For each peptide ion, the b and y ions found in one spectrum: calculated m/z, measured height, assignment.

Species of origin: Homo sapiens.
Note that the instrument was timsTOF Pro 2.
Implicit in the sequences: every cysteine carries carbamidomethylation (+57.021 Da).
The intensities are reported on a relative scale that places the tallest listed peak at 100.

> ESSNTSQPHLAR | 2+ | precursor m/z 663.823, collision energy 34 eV
496.299: 80 "y(4)"; 593.352: 61 "y(5)"; 721.410: 100 "y(6)"; 808.442: 54 "y(7)"; 968.407: 71 "b(9)"
1081.491: 87 "b(10)"; 1197.597: 36 "y(11)"

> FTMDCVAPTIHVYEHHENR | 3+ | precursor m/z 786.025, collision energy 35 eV
380.164: 38 "b(3)"; 492.718: 59 "y(7)(2+)"; 495.191: 55 "b(4)"; 555.263: 24 "y(4)"; 610.781: 62 "y(9)(2+)"
655.221: 42 "b(5)"; 667.323: 45 "y(10)(2+)"; 692.322: 47 "y(5)"; 754.290: 27 "b(6)"; 766.374: 100 "y(12)(2+)"
801.892: 67 "y(13)(2+)"; 821.365: 47 "y(6)"; 825.327: 47 "b(7)"; 851.426: 40 "y(14)(2+)"; 931.442: 71 "y(15)(2+)"
984.428: 29 "y(7)"; 988.955: 66 "y(16)(2+)"; 1054.475: 42 "y(17)(2+)"; 1083.497: 14 "y(8)"; 1104.999: 32 "y(18)(2+)"
1220.556: 25 "y(9)"; 1434.687: 22 "y(11)"; 1531.740: 13 "y(12)"

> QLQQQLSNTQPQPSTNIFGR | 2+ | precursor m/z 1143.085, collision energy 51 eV
370.208: 85 "b(3)"; 891.468: 100 "y(8)"; 1041.532: 57 "b(9)"; 1116.580: 87 "y(10)"; 1169.591: 87 "b(10)"

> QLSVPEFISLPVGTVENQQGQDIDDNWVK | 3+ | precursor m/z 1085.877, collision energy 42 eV
428.250: 70 "b(4)"; 432.261: 93 "y(3)"; 546.303: 100 "y(4)"; 654.346: 55 "b(6)"; 661.330: 64 "y(5)"
723.336: 54 "y(12)(2+)"; 776.357: 55 "y(6)"; 801.414: 66 "b(7)"; 889.441: 61 "y(7)"; 914.498: 64 "b(8)"
973.448: 87 "y(17)(2+)"; 1001.530: 66 "b(9)"; 1004.468: 40 "y(8)"; 1071.509: 69 "y(19)(2+)"; 1114.614: 80 "b(10)"
1128.051: 72 "y(20)(2+)"; 1132.527: 25 "y(9)"; 1171.567: 70 "y(21)(2+)"; 1189.548: 30 "y(10)"; 1317.607: 39 "y(11)"

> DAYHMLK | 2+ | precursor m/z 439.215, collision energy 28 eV
260.197: 33 "y(2)"; 487.194: 100 "b(4)"; 528.296: 42 "y(4)"; 618.234: 38 "b(5)"; 691.360: 27 "y(5)"
731.318: 26 "b(6)"; 762.397: 25 "y(6)"

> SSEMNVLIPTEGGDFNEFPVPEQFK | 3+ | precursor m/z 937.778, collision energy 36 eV
294.181: 6 "y(2)"; 304.114: 5 "b(3)"; 324.671: 5 "y(5)(2+)"; 374.205: 7 "y(6)(2+)"; 422.240: 4 "y(3)"
422.732: 7 "y(7)(2+)"; 435.154: 5 "b(4)"; 496.266: 4 "y(8)(2+)"; 549.197: 8 "b(5)"; 551.282: 11 "y(4)"
560.787: 9 "y(9)(2+)"; 648.266: 24 "b(6)"; 648.335: 60 "y(5)"; 691.343: 9 "y(11)(2+)"; 747.404: 3 "y(6)"
761.350: 34 "b(7)"; 777.367: 5 "y(13)(2+)"; 805.878: 5 "y(14)(2+)"; 844.456: 59 "y(7)"; 870.399: 4 "y(15)(2+)"
874.434: 62 "b(8)"; 920.923: 4 "y(16)(2+)"; 969.449: 100 "y(17)(2+)"; 971.487: 2 "b(9)"; 991.525: 15 "y(8)"
1025.991: 14 "y(18)(2+)"; 1072.534: 3 "b(10)"; 1082.533: 6 "y(19)(2+)"; 1120.567: 3 "y(9)"; 1132.068: 5 "y(20)(2+)"
1189.089: 3 "y(21)(2+)"; 1201.577: 5 "b(11)"; 1234.610: 2 "y(10)"; 1315.620: 1 "b(13)"; 1381.679: 2 "y(11)"
1430.647: 3 "b(14)"; 1496.706: 3 "y(12)"; 1553.727: 1 "y(13)"

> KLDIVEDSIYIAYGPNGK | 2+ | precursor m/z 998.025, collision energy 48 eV
357.213: 47 "b(3)"; 415.230: 100 "y(4)"; 470.297: 81 "b(4)"; 472.251: 71 "y(5)"; 706.352: 41 "y(7)"
813.435: 39 "b(7)"; 900.467: 43 "b(8)"; 982.499: 47 "y(9)"; 1176.615: 61 "b(10)"; 1182.615: 26 "y(11)"
1289.699: 75 "b(11)"

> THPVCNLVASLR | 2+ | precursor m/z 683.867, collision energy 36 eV
435.235: 62 "b(4)"; 446.272: 47 "y(4)"; 595.266: 75 "b(5)"; 658.425: 100 "y(6)"; 772.468: 53 "y(7)"
822.393: 49 "b(7)"; 932.498: 39 "y(8)"; 992.498: 41 "b(9)"; 1031.567: 19 "y(9)"; 1128.619: 31 "y(10)"

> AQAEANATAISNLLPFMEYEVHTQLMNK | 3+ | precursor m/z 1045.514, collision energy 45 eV
400.183: 76 "b(4)"; 471.220: 19 "b(5)"; 485.761: 100 "y(8)(2+)"; 633.339: 29 "y(5)"; 656.300: 63 "b(7)"
734.387: 58 "y(6)"; 757.348: 37 "b(8)"; 828.385: 38 "b(9)"; 883.916: 45 "y(14)(2+)"; 941.469: 46 "b(10)"
1097.537: 42 "y(18)(2+)"; 1154.079: 56 "y(19)(2+)"; 1240.122: 48 "y(21)(2+)"; 1255.628: 40 "b(13)"; 1275.640: 70 "y(22)(2+)"
1332.662: 47 "y(23)(2+)"; 1368.712: 37 "b(14)"